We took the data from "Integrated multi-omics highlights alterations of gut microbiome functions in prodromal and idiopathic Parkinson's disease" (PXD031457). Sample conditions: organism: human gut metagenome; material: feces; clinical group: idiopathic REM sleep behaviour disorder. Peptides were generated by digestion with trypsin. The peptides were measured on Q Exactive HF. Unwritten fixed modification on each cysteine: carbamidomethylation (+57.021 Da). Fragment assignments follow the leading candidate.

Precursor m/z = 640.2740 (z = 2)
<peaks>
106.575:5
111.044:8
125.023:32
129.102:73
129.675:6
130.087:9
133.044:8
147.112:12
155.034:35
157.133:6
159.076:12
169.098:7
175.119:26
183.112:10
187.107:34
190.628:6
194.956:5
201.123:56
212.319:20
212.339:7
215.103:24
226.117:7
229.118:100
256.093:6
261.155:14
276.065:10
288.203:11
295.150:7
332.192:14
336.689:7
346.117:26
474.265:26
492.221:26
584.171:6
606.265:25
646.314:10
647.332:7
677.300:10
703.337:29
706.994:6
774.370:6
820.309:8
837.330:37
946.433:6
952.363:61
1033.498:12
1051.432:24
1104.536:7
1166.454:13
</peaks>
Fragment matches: 147.11 is y1 +K, 261.16 is y2 +N, 332.19 is y3 +A, 492.22 is y4 +C, 606.27 is y5 +N, 677.30 is y6 +A, 837.33 is y7 +C, 952.36 is y8 +D, 1051.43 is y9 +V, 1166.45 is y10 +D, 229.12 is b2 +ID, 129.10 is y1-H2O, 130.09 is y1-NH3, 820.31 is y7-NH3, 201.12 is a2, 187.11 is DV-CO internal, 215.10 is DV internal, 276.07 is DC internal, 346.12 is CAN internal, 133.04 is imm(C(cam))
First choice: IDVDCANCANK (0.99)
Chemical formula: C49H82N16O20S2; Precursor error: +0.1 ppm; Intensity explained: 63%; Bond coverage: 10 of 10; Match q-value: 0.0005; Precursor neutral mass: 1278.533 Da; Order taken from the database: none